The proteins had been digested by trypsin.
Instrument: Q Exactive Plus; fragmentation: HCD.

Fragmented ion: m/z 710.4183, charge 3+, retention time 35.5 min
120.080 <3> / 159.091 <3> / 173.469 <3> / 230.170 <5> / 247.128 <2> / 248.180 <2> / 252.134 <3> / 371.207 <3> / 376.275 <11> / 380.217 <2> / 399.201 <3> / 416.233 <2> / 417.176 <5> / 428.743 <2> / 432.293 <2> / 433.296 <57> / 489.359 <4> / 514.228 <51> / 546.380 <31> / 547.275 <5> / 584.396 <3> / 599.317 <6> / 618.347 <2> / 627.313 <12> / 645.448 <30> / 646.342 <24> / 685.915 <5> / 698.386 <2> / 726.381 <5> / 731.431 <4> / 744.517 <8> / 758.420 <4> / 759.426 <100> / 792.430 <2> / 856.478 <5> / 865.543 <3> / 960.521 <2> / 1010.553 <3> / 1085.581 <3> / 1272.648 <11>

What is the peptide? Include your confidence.
1. [TMT6plex]-ADMVLPPGFDLVVLGK[TMT6plex] | high

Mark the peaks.
759.43	b5
433.30	y2
514.23	internal-PPGFD
546.38	y3
645.45	y4
646.34	b4
627.31	internal-PPGFDL
1272.65	b10
376.28	y1
744.52	y5
685.92	y11²⁺
417.18	internal-PGFD
547.28	b3
230.17	intact tag
856.48	b6
731.43	a5
120.08	immonium F
252.13	internal-PPG
399.20	internal-PPGF
1010.55	b8
618.35	a4
416.23	b2

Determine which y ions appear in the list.
y1, y2, y3, y4, y5 and y11.

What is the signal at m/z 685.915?
The signal at m/z 685.915 corresponds to y11²⁺, namely the last 11 residues (PPGFDLVVLGK), charge 2+.

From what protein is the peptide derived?
SANT SWI3, ADA2, N-coR and TFIIIB'' DNA-binding domain-containing protein (CTHT_0012090, G0S124, Chaetomium thermophilum), residues 711 to 726.